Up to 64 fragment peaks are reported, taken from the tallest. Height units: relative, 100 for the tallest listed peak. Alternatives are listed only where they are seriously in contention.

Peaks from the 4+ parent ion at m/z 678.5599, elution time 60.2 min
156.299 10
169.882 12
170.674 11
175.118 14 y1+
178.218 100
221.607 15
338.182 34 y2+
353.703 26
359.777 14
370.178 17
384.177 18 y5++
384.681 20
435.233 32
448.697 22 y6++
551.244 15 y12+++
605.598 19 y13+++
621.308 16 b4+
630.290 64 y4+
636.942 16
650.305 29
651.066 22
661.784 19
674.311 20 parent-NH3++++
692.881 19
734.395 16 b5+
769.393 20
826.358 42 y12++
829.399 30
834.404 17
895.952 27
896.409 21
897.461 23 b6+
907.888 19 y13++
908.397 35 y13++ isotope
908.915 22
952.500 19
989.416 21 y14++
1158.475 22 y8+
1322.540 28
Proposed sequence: (ac)-AHK(gg)QIYYSDKYFDEHYEYR - 99%
Modifications: acetylation on the N-terminus and a diglycine remnant of ubiquitin on K3; Calculated mass: 2710.2088 Da; Precursor error: +0.6 ppm; Explained intensity: 42%; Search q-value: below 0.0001; Source protein: Cyclin-dependent kinases regulatory subunit 2 (CKS2, P33552)

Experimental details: The analysed material came from Homo sapiens. Recorded for this sample: strain: HEK293T; material: cells; genotype: mysterin RING finger mutant (H4014N) overexpression; extract: K-ε-GG ubiquitin remnant peptide enrichment. The peptides come from proteins digested with trypsin. The instrument in this experiment was Orbitrap Fusion Lumos; ions were fragmented by HCD.